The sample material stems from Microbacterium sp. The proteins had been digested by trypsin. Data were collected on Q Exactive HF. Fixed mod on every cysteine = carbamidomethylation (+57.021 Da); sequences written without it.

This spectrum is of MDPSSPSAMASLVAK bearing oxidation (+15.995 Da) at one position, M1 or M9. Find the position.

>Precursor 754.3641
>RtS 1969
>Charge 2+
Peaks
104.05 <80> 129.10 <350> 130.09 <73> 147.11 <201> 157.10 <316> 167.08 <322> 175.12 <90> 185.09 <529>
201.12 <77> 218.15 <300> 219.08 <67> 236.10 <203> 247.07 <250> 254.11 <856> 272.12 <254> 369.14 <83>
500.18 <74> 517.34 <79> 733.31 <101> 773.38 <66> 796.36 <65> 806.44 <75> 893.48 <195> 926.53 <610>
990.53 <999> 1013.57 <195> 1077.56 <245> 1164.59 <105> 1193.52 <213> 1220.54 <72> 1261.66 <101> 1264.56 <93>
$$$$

Modified at M9: MDPSSPSAM[Oxidation]ASLVAK. There is a fit between b2 at 247.07, y10 at 990.53 and y11 at 1077.56 and M9, and none between b2 at 247.07, y10 at 990.53 and y11 at 1077.56 and M1.

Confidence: 99%
Identified fragments: {"y10": 990.53, "internal PSS-H2O": 254.11, "y10-CH4SO": 926.53, "y1-H2O": 129.10, "y2": 218.15, "internal PSS": 272.12, "b2": 247.07, "y11": 1077.56, "y1": 147.11, "y11-CH4SO": 1013.57, "y9": 893.48, "y12": 1164.59, "y13": 1261.66, "immonium M": 104.05, "y5": 517.34, "y2-NH3": 201.12, "y8": 806.44, "b5-H2O": 500.18, "y1-NH3": 130.09, "a2": 219.08}